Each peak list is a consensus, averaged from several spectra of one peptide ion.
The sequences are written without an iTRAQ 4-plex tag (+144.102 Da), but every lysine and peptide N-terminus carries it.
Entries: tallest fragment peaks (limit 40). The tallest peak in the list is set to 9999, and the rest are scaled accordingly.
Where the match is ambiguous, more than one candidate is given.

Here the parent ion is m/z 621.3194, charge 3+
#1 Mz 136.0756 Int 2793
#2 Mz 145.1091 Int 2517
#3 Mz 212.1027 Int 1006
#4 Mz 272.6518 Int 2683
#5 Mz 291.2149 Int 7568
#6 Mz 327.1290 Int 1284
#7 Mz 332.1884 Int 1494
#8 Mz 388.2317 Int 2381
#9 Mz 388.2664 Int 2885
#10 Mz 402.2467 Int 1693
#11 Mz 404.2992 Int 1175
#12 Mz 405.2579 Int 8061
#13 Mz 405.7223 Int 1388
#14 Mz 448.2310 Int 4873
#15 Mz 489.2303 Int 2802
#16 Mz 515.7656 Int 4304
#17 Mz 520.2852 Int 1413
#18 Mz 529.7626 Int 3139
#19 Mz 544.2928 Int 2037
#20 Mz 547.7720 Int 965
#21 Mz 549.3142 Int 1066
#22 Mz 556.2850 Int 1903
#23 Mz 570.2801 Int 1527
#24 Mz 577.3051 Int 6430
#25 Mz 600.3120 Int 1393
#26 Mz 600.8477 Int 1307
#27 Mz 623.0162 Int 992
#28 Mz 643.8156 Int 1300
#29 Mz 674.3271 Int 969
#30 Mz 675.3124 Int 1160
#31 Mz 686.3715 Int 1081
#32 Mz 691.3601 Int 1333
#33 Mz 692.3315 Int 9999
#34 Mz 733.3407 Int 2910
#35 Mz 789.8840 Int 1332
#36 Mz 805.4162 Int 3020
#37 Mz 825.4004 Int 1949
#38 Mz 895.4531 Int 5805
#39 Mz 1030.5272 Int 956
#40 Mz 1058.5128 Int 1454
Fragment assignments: imm Y at 136.0756 | intact tag at 145.1091 | b3²⁺ at 272.6518 | y1 at 291.2149 | y2-NH3 at 388.2317 | y2 at 405.2579 | b6²⁺ at 448.2310 | y3 at 520.2852 | b7²⁺ at 529.7626 | b3 at 544.2928 | y4 at 577.3051 | b4 at 691.3601 | b6 at 895.4531 | a7 at 1030.5272 | b7 at 1058.5128
What it could be:
- RNEFFGYLNGDNK - 99%
Modifications: only the fixed ones | Theoretical neutral mass: 1860.9362 Da | Bond coverage: 8 of 12 | Order taken from the database: R1-E3, F5-G6, L8-N9

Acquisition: The specimen is from Plasmodium falciparum. Fragmentation by HCD.